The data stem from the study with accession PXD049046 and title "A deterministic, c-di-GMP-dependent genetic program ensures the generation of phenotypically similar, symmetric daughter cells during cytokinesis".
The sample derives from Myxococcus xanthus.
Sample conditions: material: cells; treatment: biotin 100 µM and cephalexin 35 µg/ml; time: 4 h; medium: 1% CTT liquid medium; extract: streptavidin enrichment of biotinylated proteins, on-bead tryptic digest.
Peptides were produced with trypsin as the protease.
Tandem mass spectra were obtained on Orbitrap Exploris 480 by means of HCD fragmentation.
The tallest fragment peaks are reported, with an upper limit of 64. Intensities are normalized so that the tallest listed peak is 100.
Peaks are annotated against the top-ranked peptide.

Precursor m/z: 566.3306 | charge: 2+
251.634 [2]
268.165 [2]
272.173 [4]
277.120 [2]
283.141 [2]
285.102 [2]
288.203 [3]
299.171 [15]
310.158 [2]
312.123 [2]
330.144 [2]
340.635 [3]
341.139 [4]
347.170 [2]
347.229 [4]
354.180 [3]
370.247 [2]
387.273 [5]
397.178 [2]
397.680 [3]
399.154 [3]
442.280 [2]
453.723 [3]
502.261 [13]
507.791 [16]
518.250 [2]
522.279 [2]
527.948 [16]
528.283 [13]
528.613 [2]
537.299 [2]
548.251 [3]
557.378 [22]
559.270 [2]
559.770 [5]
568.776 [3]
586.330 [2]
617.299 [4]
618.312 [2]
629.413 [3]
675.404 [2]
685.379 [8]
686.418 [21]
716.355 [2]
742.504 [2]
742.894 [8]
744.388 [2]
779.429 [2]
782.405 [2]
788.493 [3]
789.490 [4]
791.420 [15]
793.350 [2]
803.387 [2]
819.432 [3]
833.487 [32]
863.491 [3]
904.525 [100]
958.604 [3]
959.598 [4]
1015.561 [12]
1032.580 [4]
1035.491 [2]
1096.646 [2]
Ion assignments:
277.120	FE internal
288.203	y2
299.171	b3
347.170	QAF internal
370.247	y3-17
387.273	y3
507.791	y9-18^2+
557.378	y5
686.418	y6
833.487	y7
904.525	y8
1015.561	y9-17
1032.580	y9
Putative IDs:
- VQAFEGIVIR (very high)
Modifications: none
Monoisotopic mass: 1130.6448 Da
Error: +1.6 ppm
Explained intensity: 55%
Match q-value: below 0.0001
From protein: Large ribosomal subunit protein bL19 (rplS, Q1D6I1)
Residues: 41-50
Protein's organism: Myxococcus xanthus
Precursor neutral mass: 1130.647 Da
Residues whose order the peaks leave open: G6-I7, I9-R10
Likely also present: IPDADSHGLLQTVISK/3 at m/z 565.31, with y3 347.229, y6 675.404, y7 788.493, b8 793.350